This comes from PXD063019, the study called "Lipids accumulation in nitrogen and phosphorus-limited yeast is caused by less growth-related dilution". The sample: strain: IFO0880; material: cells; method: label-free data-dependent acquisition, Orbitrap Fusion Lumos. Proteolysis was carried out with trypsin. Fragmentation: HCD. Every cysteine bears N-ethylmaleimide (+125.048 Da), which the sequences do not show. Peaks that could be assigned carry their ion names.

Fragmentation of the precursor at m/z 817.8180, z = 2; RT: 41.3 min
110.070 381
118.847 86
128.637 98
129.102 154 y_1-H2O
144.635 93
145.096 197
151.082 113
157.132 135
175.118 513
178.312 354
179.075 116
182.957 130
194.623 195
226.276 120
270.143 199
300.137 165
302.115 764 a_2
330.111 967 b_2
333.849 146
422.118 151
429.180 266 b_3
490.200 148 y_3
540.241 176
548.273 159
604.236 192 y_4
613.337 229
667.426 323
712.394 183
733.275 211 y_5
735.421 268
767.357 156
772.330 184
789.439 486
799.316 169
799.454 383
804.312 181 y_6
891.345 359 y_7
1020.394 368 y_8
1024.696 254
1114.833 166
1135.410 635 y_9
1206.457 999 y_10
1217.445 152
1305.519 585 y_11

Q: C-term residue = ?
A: Lysine (K)

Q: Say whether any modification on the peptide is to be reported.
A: No, none.

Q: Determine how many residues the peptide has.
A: The peptide is 13 residues long.

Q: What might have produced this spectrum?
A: TCVADESAENCDK
Match confidence: 99%
Other candidates: none found